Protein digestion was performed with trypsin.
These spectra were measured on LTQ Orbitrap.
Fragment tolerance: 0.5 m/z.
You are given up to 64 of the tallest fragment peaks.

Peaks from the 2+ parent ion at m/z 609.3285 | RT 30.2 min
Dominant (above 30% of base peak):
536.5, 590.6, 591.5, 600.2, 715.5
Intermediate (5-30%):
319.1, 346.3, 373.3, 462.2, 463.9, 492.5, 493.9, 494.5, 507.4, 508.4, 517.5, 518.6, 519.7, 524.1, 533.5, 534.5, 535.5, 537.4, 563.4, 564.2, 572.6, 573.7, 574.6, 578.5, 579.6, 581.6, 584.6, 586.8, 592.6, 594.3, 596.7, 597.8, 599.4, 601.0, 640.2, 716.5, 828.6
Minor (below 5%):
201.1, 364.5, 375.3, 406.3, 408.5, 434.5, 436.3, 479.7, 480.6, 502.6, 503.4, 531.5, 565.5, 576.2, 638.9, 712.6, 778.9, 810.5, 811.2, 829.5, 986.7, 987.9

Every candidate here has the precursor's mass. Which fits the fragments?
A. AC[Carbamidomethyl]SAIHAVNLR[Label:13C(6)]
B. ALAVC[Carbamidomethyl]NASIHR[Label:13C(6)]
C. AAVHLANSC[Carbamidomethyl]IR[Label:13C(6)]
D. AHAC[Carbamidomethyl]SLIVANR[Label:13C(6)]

Best fit: A

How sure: confident
Ions assigned:
* 319.1 = b3
* 408.5 = y3
* 493.9 = y9^2
* 503.4 = b5
* 507.4 = y4
* 578.5 = y5
* 600.2 = prec-18^2
* 640.2 = b6
* 715.5 = y6
* 716.5 = y6 M+1
* 810.5 = b8
* 828.6 = y7
* 829.5 = y7 M+1
* 986.7 = y9
* 987.9 = y9 M+1